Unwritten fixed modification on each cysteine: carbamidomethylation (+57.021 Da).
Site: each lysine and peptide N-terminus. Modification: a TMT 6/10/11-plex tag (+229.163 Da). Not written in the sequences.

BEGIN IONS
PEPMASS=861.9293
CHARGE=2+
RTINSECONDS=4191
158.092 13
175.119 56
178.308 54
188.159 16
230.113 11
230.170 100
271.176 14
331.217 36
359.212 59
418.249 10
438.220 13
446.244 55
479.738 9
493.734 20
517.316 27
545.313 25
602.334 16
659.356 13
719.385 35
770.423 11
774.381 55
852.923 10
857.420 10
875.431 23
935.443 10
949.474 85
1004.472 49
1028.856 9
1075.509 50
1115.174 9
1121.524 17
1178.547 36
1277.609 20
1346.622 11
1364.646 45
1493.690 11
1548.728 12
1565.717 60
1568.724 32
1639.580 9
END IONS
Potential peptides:
1. ESVGGDTEAMASALR, probability 99%
Mass error: -1.0 ppm
Explained intensity: 68%
Bond coverage: 10 of 14
Protein match: Mannose-6-phosphate isomerase (Mpi, Q924M7)
Position in protein: 181-195
Organism: Mus musculus
Measured neutral mass: 1721.844 Da
Order taken from the database: M10-L14
Fragment matches:
ion	m/z
y1-NH3	158.092
y1	175.119
internal ASA	230.113
cleaved tag	230.170
y2-NH3	271.176
a1	331.217
b1	359.212
a2	418.249
b2	446.244
b3	545.313
b4	602.334
b5	659.356
y7	719.385
b6	774.381
prec-H2O(2+)	852.923
b7-H2O	857.420
b7	875.431
y9	949.474
b8	1004.472
b9	1075.509
y11	1121.524
y12	1178.547
b14	1548.728

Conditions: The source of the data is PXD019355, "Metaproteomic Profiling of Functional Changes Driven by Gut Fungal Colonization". The sample originates from Mus musculus. Experimental condition: material: jejunal tissue. Proteins were proteolysed with trypsin. Recorded with HCD fragmentation (instrument: Orbitrap Fusion Lumos).